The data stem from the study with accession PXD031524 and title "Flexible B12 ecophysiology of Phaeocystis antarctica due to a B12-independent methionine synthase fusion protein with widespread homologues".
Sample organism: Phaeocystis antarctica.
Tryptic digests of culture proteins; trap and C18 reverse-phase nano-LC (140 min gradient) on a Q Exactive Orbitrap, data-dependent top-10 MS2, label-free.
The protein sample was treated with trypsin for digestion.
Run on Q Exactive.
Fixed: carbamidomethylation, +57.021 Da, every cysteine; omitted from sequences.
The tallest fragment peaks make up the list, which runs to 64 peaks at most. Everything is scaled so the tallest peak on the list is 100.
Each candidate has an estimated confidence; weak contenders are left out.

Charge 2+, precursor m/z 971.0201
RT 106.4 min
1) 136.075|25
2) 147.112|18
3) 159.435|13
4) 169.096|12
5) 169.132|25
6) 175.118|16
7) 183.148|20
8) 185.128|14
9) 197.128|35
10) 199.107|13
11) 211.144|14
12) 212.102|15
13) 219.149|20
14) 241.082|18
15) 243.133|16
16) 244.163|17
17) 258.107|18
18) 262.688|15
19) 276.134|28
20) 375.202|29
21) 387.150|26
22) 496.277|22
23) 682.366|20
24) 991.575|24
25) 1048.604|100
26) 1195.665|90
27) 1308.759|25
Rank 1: VFQEEIFGPVISVTTFK (prob. 60%); VFQEEIFGPVLSVTTFK (prob. 35%)
Precursor neutral mass: 1940.026 Da
What each peak is for the first candidate: y10 (1048.604), y11 (1195.665), int. PV (197.128), b3 (375.202), int. FQ (276.134), int. QEE (387.150), y12 (1308.759), int. PV-CO (169.132), y9 (991.575), y4 (496.277), y6 (682.366), a2 (219.149), y1 (147.112), int. QE (258.107), int. EI (243.133)